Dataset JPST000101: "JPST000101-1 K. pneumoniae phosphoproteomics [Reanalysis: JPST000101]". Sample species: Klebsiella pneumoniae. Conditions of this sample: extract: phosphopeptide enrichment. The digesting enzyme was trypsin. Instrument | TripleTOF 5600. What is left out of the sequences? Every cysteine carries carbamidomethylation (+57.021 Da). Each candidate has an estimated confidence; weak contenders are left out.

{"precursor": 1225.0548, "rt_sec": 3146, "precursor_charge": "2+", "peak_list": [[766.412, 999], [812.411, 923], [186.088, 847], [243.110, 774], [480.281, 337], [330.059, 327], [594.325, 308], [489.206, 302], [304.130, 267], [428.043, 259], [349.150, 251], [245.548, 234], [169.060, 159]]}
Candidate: NAGYTVDGGM[Oxidation]AEECIVTANYAVK
Confidence: 60%
Could also be: another sequence or form (confidence 40%)
Measured neutral mass: 2448.095 Da
Assigned peaks: 169.060 b2-NH3 | 186.088 b2 | 243.110 b3 | 349.150 internal ANY | 480.281 y4 | 489.206 b5-H2O | 594.325 y5 | 766.412 y7